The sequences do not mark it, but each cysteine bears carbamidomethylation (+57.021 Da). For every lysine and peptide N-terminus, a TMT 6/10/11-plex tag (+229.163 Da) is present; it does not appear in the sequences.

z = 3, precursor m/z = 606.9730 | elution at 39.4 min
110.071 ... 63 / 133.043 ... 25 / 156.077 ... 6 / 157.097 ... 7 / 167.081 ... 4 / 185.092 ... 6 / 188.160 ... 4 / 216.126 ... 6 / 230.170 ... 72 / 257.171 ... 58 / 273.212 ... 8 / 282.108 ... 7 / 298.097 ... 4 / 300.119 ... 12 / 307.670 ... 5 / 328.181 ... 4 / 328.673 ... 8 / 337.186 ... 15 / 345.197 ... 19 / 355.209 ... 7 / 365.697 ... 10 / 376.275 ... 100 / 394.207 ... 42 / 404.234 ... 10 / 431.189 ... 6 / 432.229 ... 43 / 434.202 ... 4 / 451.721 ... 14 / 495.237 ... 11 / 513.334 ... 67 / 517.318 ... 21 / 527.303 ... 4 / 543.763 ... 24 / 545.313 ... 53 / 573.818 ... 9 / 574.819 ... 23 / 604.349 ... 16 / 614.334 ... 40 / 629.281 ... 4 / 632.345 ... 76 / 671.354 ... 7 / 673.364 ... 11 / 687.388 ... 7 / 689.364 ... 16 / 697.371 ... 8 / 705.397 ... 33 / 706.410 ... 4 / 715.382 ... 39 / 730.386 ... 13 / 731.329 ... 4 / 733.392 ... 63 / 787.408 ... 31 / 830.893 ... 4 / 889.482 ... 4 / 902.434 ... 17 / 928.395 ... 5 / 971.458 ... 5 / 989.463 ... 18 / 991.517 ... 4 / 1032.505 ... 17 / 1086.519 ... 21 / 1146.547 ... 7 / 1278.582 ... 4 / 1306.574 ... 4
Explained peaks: y1 = 376.275, b4 = 632.345, whole tag = 230.170, y2 = 513.334, immonium H = 110.071, b5 = 733.392, y2²⁺ = 257.171, b3 = 545.313, b2 = 432.229, y5²⁺ = 394.207, b4-H2O = 614.334, b5-H2O = 715.382, a5 = 705.397, y5 = 787.408, immonium C(cam) = 133.043, y8²⁺ = 543.763, y8 = 1086.519, a3 = 517.318, b1 = 345.197, y7 = 989.463, y6 = 902.434, b8 = 1032.505, a4 = 604.349, y3²⁺ = 337.186, y6²⁺ = 451.721, y4 = 730.386, int PSD = 300.119, y3 = 673.364, y7²⁺ = 495.237, y4²⁺ = 365.697, a2 = 404.234, y3-NH3²⁺ = 328.673, b10 = 1146.547, int PS-CO = 157.097, int PSD-H2O = 282.108, int PS = 185.092, y7-H2O = 971.458, b3-H2O = 527.303, int CH = 298.097, a11 = 1278.582, int PS-H2O = 167.081, b11 = 1306.574
Top hit: DSLSTPSDGGCHK, 99%
Chemical formula: C69[13C]8H125N19[15N]2O27S; Error: -0.7 ppm; Explained intensity: 88%; Observed mass: 1817.897 Da

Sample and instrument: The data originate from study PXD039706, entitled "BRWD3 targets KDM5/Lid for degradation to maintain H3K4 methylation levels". Species: Drosophila melanogaster. Sample conditions: material: embryos; time: 18-24 h after egg laying; extract: anti-HA immunoprecipitation; mixed conditions: BRWD3-HA IP and Oregon-R control IP, 3 replicates each. Enzyme: trypsin. The fragmentation method was HCD, and the measurements were made on Orbitrap Fusion.